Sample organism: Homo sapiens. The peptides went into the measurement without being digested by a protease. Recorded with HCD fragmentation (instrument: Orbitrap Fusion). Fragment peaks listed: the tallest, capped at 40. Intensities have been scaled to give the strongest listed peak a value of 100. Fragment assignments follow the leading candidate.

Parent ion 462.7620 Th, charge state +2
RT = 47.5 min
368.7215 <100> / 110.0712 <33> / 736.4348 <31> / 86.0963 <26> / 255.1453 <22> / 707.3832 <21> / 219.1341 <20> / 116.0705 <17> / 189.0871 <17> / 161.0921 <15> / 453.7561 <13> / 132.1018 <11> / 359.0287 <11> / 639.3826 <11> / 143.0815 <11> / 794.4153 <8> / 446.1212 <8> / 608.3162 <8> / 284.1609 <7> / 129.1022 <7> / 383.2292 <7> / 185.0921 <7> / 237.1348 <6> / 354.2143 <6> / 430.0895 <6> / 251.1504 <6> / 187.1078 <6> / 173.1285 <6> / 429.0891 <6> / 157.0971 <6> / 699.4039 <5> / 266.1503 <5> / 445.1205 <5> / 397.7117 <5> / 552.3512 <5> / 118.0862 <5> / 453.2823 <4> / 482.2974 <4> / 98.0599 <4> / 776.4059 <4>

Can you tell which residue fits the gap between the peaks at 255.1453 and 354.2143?
gap=99.0690; residue=valine (V); residue mass=99.0684

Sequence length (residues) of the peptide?
9 residues.

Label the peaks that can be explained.
118.0862 -> y1, 255.1453 -> y2, 354.2143 -> y3, 453.2823 -> y4, 552.3512 -> y5, 639.3826 -> y6, 736.4348 -> y7, 368.7215 -> y7++, 189.0871 -> b2, 237.1348 -> y2-H2O, 161.0921 -> a2, 453.7561 -> p-H2O++, 157.0971 -> internal PS-CO, 185.0921 -> internal PS, 187.1078 -> internal SV, 266.1503 -> internal PSV-H2O, 284.1609 -> internal PSV, 383.2292 -> internal PSVV, 482.2974 -> internal PSVVV, 110.0712 -> H immonium

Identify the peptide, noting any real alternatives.
STPSVVVHV
Est. probability: 99%

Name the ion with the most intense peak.
The signal at m/z 368.7215 is annotated y7++: the last 7 residues (PSVVVHV), charge 2+.

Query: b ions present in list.
b2.

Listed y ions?
y1, y2, y3, y4, y5, y6 and y7.